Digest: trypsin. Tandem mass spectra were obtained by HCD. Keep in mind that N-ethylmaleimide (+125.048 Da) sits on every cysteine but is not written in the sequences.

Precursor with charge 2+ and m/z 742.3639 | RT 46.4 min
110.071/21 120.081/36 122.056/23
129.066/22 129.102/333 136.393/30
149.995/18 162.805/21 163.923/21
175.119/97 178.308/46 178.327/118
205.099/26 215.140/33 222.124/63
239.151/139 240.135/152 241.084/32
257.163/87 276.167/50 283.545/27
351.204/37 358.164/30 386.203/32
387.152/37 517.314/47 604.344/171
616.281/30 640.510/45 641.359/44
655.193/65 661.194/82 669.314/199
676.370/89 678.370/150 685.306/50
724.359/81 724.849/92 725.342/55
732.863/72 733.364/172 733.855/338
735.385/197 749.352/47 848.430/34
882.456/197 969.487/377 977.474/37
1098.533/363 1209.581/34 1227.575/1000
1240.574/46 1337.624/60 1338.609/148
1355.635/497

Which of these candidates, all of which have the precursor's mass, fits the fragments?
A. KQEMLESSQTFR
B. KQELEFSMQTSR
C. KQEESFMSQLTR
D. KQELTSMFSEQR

Option C. Looking at matched b and y ions, we get 6 for A, 6 for B, 13 for C and 6 for D.

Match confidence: very high, 99%
Fragment annotation: y10 at 1227.575 | y11 at 1355.635 | y8 at 969.487 | y9 at 1098.533 | precursor-NH3^2 at 733.855 | y11-H2O^2 at 669.314 | y7 at 882.456 | y6 at 735.385 | precursor-H2O^2 at 733.364 | y5 at 604.344 | b2-NH3 at 240.135 | y11-NH3 at 1338.609 | b2-H2O at 239.151 | y1 at 175.119 | b2 at 257.163 | y11-H2O at 1337.624 | y2 at 276.167 | y4 at 517.314 | b6 at 749.352 | internal QEE at 387.152 | Imm-F at 120.081 | internal LT at 215.140 | b3 at 386.203